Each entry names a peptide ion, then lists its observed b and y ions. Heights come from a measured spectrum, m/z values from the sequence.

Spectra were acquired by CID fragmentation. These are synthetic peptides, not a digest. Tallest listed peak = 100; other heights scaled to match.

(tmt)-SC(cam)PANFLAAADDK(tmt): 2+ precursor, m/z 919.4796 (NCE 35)
317.202	9	b1
376.276	100	y1
477.233	32	b2
491.303	78	y2
574.286	5	b3
606.330	28	y3
645.323	16	b4
677.367	36	y4
681.367	2	y11(2+)
748.404	47	y5
759.366	41	b5
761.382	6	y12(2+)
819.441	53	y6
906.434	35	b6
932.525	36	y7
1019.518	55	b7
1079.593	27	y8
1090.555	47	b8
1161.592	34	b9
1193.636	21	y9
1232.630	23	b10
1264.673	7	y10
1347.656	79	b11
1361.726	70	y11
1462.683	81	b12
1521.757	12	y12

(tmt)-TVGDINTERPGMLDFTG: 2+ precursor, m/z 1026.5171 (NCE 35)
331.218	3	b1
430.286	3	b2
487.308	2	b3
602.335	34	b4
608.330	2	b9(2+)
715.419	4	b5
750.888	2	b12(2+)
807.430	5	b13(2+)
829.462	6	b6
837.381	6	y8
864.943	100	b14(2+)
930.509	3	b7
938.477	9	b15(2+)
989.001	8	b16(2+)
993.482	9	y9
1059.552	6	b8
1122.525	2	y10
1215.653	6	b9
1223.573	3	y11
1337.615	6	y12
1450.699	28	y13
1565.726	2	y14
1622.748	6	y15
1721.816	4	y16

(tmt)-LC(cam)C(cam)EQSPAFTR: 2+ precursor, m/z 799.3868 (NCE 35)
276.167	4	y2
296.166	1	y5(2+)
343.254	30	b1
423.235	6	y3
494.272	4	y4
503.285	25	b2
591.325	54	y5
628.263	7	y10(2+)
663.316	19	b3
678.357	38	y6
792.358	48	b4
806.416	30	y7
920.417	65	b5
935.458	26	y8
1007.449	100	b6
1095.489	40	y9
1104.502	3	b7
1175.539	49	b8
1255.519	94	y10
1322.607	30	b9
1423.655	23	b10

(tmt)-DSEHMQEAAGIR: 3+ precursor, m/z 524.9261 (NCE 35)
175.119	12	y1
244.153	2	y5(2+)
288.203	3	y2
345.224	19	y3
349.669	75	b4(2+)
372.704	5	y7(2+)
415.189	46	b5(2+)
416.262	34	y4
432.229	10	b2
438.224	28	y8(2+)
479.219	49	b6(2+)
487.299	91	y5
506.753	69	y9(2+)
543.740	46	b7(2+)
561.272	16	b3
571.275	5	y10(2+)
579.258	34	b8(2+)
614.777	19	b9(2+)
616.341	100	y6
643.288	31	b10(2+)
698.331	92	b4
699.830	40	b11(2+)
744.400	87	y7
829.371	17	b5
875.440	35	y8
1012.499	1	y9

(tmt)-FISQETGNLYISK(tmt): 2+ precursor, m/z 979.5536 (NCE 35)
376.276	40	y1
377.239	74	b1
463.308	100	y2
483.795	1	y6(2+)
490.323	63	b2
562.829	9	y8(2+)
576.392	68	y3
577.355	47	b3
627.351	3	y9(2+)
691.380	4	y10(2+)
705.413	39	b4
734.896	7	y11(2+)
739.455	81	y4
791.438	7	y12(2+)
834.456	83	b5
852.539	38	y5
935.504	59	b6
966.582	16	y6
992.525	12	b7
1023.604	62	y7
1106.568	58	b8
1124.651	87	y8
1219.652	73	b9
1253.694	49	y9
1381.752	28	y10
1382.715	72	b10
1468.785	74	y11
1495.799	54	b11
1581.869	40	y12
1582.831	33	b12

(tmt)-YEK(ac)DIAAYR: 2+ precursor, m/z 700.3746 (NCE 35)
338.182	3	y2
393.234	6	b1
404.208	2	b4(2+)
409.219	2	y3
460.750	3	b5(2+)
480.257	4	y4
496.269	3	b6(2+)
522.276	13	b2
531.787	1	b7(2+)
593.341	96	y5
692.382	6	b3
708.367	2	y6
807.409	100	b4
878.473	16	y7
920.493	10	b5
991.530	17	b6
1007.516	12	y8
1062.567	21	b7
1225.630	8	b8

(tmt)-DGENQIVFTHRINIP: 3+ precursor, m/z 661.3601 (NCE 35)
343.198	3	y3
345.197	8	b1
375.224	23	y6(2+)
402.219	8	b2
425.748	13	y7(2+)
499.283	78	y8(2+)
531.261	26	b3
548.817	26	y9(2+)
605.359	8	y10(2+)
612.383	61	y5
645.304	17	b4
669.388	1	y11(2+)
685.849	32	b10(2+)
726.410	7	y12(2+)
749.442	66	y6
763.899	3	b11(2+)
773.363	100	b5
790.931	6	y13(2+)
819.442	8	y14(2+)
820.441	8	b12(2+)
850.489	54	y7
877.463	7	b13(2+)
886.447	56	b6
934.005	2	b14(2+)
985.515	43	b7
997.558	69	y8
1096.626	39	y9
1132.584	11	b8
1209.710	3	y10
1233.631	10	b9

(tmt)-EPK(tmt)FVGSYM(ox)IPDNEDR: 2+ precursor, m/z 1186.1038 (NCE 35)
359.213	6	b1
533.231	50	y4
745.311	33	y6
813.523	11	b3
858.395	6	y7
960.592	11	b4
1005.431	6	y8
1007.001	100	y15(2+)
1059.660	17	b5
1099.048	17	b15(2+)
1168.494	33	y9
1312.547	17	y11
1366.777	6	b8
1558.684	6	y13
1626.897	28	b10
1838.976	44	b12

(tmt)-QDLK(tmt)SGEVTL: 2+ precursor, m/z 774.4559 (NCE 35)
358.229	8	b1
473.256	41	b2
481.790	1	y7(2+)
515.818	9	b5(2+)
538.332	2	y8(2+)
544.329	13	b6(2+)
586.340	10	b3
595.845	4	y9(2+)
605.314	1	y6
608.851	84	b7(2+)
658.385	85	b8(2+)
708.909	100	b9(2+)
943.598	5	b4
962.572	8	y7
1030.630	1	b5
1075.656	34	y8
1087.651	1	b6
1190.683	11	y9
1216.694	2	b7
1315.762	2	b8